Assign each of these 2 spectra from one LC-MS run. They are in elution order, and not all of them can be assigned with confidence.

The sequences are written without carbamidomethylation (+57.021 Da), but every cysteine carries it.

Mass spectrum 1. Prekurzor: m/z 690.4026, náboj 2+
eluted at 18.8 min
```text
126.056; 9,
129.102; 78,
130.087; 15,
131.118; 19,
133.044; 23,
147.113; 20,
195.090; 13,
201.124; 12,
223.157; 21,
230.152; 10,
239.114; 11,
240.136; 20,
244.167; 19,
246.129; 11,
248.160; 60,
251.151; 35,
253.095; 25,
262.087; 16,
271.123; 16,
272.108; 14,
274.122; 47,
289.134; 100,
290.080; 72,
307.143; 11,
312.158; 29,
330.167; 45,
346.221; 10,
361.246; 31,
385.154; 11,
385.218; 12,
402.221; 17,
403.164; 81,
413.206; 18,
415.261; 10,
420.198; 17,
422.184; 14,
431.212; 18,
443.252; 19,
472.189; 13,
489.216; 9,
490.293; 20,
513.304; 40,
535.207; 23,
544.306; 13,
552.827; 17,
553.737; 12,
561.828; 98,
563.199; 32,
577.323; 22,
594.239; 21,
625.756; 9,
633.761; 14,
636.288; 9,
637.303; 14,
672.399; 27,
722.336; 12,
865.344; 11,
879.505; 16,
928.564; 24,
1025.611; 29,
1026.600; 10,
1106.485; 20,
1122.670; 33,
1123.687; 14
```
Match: unidentified

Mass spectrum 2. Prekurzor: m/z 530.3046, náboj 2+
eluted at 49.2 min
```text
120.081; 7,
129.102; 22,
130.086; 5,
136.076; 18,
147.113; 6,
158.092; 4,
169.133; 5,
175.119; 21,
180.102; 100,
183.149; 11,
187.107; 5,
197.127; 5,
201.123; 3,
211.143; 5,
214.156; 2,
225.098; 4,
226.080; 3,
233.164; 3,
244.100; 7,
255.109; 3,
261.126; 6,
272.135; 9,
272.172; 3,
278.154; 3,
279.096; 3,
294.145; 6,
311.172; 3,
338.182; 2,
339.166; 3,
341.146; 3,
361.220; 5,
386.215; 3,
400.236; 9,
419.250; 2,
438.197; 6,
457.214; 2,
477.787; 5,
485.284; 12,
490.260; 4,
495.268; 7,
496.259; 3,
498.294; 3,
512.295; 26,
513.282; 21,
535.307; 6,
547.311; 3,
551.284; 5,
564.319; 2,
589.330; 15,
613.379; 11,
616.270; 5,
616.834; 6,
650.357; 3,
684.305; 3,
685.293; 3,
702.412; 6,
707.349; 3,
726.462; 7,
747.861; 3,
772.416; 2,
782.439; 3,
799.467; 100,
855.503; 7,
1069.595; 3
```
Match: not identified

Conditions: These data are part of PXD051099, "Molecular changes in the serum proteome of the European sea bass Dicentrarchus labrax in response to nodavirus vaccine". Sample origin: Dicentrarchus labrax. Sample details: material: blood serum. Enzyme used for proteolysis: trypsin. The mass spectrometer was Orbitrap Exploris 480.